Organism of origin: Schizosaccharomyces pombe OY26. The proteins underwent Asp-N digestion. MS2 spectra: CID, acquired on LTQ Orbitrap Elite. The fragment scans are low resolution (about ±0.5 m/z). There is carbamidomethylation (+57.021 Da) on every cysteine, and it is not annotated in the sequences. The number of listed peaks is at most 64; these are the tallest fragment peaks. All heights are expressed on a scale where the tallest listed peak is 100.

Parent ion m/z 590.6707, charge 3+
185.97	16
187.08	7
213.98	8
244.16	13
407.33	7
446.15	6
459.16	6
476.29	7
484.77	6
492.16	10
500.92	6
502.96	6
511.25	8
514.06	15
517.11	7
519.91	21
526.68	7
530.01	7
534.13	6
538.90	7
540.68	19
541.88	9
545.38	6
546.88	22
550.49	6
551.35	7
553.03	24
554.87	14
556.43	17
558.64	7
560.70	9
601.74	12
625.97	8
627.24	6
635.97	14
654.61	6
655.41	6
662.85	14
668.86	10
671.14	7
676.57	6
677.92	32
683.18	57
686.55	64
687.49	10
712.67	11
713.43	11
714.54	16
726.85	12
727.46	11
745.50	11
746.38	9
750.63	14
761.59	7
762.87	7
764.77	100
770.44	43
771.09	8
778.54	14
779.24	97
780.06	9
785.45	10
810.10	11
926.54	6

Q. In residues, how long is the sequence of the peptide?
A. Residues: 17.

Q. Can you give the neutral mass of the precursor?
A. The neutral mass is 1768.990 Da, from (m/z − 1.00728) × 3.

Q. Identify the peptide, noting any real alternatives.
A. NVGKTLVNRTAGLKNAN - 0.99

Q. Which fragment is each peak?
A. 213.98 [b2+]; 446.15 [y4+]; 492.16 [b9++]; 519.91 [y15+++]; 530.01 [y10++]; 546.88 [b16+++ or y16-H2O+++]; 553.03 [y16+++]; 635.97 [y12++]; 662.85 [b13++]; 686.55 [y13++]; 726.85 [b14++]; 750.63 [y14++]; 779.24 [y15++]; 926.54 [y9-H2O+]

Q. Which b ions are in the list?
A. b2, b9, b13 and b14.

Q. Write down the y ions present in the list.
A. y4, y10, y12, y13, y14, y15 and y16.

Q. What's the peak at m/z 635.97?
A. m/z 635.97 is identified as y12++, representing the last 12 residues (LVNRTAGLKNAN), charge 2+.